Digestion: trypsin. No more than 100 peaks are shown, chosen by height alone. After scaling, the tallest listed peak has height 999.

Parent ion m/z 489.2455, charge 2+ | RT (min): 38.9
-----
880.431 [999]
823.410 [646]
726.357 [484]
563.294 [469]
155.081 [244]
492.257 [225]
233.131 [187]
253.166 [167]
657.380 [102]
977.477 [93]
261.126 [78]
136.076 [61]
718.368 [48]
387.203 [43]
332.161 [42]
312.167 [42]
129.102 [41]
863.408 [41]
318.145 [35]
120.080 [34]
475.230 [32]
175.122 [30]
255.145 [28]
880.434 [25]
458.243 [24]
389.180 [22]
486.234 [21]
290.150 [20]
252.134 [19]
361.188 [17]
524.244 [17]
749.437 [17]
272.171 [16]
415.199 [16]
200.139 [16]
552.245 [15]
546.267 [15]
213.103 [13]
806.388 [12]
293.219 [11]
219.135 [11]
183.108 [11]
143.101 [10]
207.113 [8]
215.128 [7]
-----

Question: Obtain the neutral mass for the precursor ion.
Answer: With 1.00728 as the proton mass, (m/z − 1.00728) × 2 = 976.476 Da.

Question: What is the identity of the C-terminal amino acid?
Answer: Arginine, i.e. R.

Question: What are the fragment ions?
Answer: 175.122 (y1); 272.171 (y2); 492.257 (y4); 563.294 (y5); 726.357 (y6); 823.410 (y7); 880.431 (y8); 155.081 (b2); 252.134 (b3); 415.199 (b4); 486.234 (b5); 255.145 (y2-NH3); 312.167 (y3-NH3); 475.230 (y4-NH3); 546.267 (y5-NH3); 806.388 (y7-NH3); 863.408 (y8-NH3); 387.203 (a4); 458.243 (a5); 977.477 (prec); 318.145 (internal-GPY); 332.161 (internal-PYA); 389.180 (internal-GPYA); 552.245 (internal-PYAYG); 136.076 (immonium Y)

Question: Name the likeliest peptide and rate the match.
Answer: PGPYAYGPR
Confidence in the match: very high, 99%

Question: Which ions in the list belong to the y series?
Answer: y1, y2, y4, y5, y6, y7 and y8.

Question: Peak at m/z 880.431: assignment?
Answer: m/z 880.431 represents y8, namely the last 8 residues (GPYAYGPR), charge 1+.

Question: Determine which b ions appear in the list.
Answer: b2, b3, b4 and b5.